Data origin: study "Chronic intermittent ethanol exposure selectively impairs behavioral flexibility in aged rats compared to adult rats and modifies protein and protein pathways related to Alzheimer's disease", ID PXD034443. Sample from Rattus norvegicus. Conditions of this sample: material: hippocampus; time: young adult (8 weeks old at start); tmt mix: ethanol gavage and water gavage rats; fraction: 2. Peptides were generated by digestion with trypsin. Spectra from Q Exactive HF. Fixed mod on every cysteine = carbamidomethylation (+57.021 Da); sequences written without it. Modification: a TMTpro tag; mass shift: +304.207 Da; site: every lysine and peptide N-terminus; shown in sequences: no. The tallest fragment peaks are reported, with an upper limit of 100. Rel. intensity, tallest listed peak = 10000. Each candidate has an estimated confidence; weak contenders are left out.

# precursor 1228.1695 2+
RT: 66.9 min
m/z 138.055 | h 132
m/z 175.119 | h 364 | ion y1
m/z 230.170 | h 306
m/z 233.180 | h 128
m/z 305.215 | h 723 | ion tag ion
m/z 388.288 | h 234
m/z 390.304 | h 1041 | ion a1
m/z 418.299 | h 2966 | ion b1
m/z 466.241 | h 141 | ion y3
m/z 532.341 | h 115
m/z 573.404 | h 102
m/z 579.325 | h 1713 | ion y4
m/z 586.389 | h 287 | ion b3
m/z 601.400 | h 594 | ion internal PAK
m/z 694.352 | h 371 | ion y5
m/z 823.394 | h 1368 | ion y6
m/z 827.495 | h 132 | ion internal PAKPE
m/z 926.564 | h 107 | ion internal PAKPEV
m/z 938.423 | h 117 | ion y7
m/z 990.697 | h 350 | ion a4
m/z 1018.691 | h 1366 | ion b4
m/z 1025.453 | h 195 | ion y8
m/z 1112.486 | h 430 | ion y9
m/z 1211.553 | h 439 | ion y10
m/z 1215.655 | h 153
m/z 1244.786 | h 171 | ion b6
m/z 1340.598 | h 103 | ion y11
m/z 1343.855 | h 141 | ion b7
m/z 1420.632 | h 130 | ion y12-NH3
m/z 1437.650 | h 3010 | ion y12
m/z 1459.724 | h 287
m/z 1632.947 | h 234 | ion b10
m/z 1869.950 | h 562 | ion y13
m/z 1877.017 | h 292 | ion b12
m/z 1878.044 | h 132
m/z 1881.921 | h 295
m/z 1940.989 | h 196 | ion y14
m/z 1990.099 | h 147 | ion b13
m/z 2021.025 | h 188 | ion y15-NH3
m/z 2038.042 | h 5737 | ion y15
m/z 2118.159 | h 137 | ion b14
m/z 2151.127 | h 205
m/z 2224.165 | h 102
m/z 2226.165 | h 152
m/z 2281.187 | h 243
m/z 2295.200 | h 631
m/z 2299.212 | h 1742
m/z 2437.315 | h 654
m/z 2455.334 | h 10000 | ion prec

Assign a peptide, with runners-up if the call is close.
LPAKPEVSSDEDIQYR [confident, 99%]

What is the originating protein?
Trifunctional enzyme subunit alpha, mitochondrial (Hadha, Q64428), residues 661 to 676.

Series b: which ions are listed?
b1, b3, b4, b6, b7, b10, b12, b13 and b14.

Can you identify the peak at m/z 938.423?
The signal at m/z 938.423 corresponds to y7, namely the last 7 residues (DEDIQYR), charge 1+.